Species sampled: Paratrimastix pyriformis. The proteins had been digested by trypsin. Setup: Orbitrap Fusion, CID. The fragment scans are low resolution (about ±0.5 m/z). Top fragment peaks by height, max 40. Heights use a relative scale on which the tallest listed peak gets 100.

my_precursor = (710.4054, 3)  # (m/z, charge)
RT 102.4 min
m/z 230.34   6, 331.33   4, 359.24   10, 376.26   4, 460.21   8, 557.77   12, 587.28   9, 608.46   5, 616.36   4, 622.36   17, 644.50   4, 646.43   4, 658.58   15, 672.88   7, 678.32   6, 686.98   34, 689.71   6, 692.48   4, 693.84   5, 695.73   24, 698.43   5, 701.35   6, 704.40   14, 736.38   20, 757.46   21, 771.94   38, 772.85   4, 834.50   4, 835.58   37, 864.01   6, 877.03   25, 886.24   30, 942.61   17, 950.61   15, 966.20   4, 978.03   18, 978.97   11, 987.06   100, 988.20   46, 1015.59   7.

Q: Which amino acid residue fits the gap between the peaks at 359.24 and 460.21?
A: The match is threonine (T): gap 100.97, residue mass 101.05.

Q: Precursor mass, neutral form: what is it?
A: Take the m/z, subtract 1.00728, multiply what remains by 3, and you get 2128.194 Da.

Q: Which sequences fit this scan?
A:
1. [+229.1629]-ETPSIK[+229.1629]EEVAPLMAR (prob. 0.99)

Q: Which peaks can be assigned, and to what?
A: 331.33 a1, 359.24 b1, 460.21 b2, 557.77 b6^2+ or y13^3+, 587.28 y5, 616.36 a4, 622.36 b7^2+, 644.50 b4, 658.58 y6, 686.98 y10^2+ or b8^2+, 704.40 precursor-H2O^3+, 736.38 b9^2+, 757.46 b5 or y7, 771.94 b10^2+, 835.58 y13^2+, 877.03 b12^2+ or y14-H2O^2+, 886.24 y14^2+, 942.61 b13^2+, 978.03 b14^2+, 1015.59 y9

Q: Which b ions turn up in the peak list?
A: b1, b2, b4, b7, b9, b10, b13 and b14.